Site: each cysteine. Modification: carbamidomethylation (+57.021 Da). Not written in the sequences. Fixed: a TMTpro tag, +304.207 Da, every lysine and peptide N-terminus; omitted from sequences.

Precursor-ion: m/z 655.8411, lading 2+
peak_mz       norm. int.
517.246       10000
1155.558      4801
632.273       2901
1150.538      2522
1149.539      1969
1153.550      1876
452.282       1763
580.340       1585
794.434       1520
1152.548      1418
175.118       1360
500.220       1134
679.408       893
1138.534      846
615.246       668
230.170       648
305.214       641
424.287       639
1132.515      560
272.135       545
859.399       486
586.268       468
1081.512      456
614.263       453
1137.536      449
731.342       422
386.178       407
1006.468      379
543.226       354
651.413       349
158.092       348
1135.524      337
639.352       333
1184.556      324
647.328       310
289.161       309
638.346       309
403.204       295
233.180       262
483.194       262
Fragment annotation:
175.12 y1 +R
289.16 y2 +N
403.20 y3 +N
517.25 y4 +N
632.27 y5 +D
731.34 y6 +V
859.40 y7 +Q
452.28 b1 +F
580.34 b2 +Q
679.41 b3 +V
794.43 b4 +D
158.09 y1-NH3
272.14 y2-NH3
386.18 y3-NH3
500.22 y4-NH3
614.26 y5-H2O
615.25 y5-NH3
424.29 a1
651.41 a3
647.33 p-NH3^2
305.21 tag ion
Sequences that fit:
1. FQVDNNNR (0.99)
PTMs: only the fixed ones
Chemical formula: C49[13C]7H88N16[15N]2O18
Intensity explained: 59%
Bond coverage: 7 of 7
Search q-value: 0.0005
Source protein: Alpha-2-macroglobulin (A2M, P01023)
Organism: Homo sapiens
Order not shown by the fragments: none

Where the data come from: Source organism: Homo sapiens. Enzyme used for proteolysis: trypsin. The mass spectrometer used was Orbitrap Exploris 480, with HCD as the fragmentation method.